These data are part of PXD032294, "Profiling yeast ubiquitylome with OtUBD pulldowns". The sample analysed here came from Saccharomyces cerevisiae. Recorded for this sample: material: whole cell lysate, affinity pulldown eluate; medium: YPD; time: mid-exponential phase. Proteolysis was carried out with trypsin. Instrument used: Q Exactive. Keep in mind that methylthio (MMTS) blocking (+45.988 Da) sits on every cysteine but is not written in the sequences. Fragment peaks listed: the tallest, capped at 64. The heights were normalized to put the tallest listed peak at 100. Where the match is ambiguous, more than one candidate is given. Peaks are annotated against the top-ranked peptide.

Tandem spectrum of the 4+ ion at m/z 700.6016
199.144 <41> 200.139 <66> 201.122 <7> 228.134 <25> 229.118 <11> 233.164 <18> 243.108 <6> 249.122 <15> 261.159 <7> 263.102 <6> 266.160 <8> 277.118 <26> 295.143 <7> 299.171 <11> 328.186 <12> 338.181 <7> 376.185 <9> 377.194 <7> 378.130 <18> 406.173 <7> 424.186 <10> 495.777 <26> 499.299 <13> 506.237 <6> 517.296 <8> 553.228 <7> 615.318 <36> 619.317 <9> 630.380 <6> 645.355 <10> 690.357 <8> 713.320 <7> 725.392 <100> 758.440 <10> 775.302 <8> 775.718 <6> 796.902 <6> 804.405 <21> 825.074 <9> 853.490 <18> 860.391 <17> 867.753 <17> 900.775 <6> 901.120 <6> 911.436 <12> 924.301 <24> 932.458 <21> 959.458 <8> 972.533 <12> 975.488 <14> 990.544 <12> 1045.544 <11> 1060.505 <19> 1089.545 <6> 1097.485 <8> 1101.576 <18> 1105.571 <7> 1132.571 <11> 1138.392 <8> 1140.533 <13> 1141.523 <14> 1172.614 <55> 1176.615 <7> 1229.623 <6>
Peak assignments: b2 199.144; b3 328.186; internal VEF 376.185; internal EFF-H2O 406.173; internal EFF 424.186; y8++ 495.777; y4 499.299; internal EFFE 553.228; y11++ 645.355; y6 725.392; y20+++ 775.718; y14++ 796.902; y7 853.490; y22+++ 867.753; y23+++ 900.775; y16++ 911.436; y8-H2O 972.533; y17++ 975.488; y8 990.544; y19++ 1089.545; y9 1105.571; y10 1176.615
Peptide call: VVEFFEVKNDSTDLADHKPENPIR (prob. 99%)
Modified residues: none | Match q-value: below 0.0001 | Source protein: Uridine permease (FUI1, P38196) | Position in protein: 75-98 | Protein's organism: Saccharomyces cerevisiae
Probable co-eluting peptide: NIAEDVQLEIQK, charge 2, m/z 700.37; its peaks: b2 228.134; b3 299.171; y4 517.296; y5 630.380; y6 758.440; y9 1101.576; y10 1172.614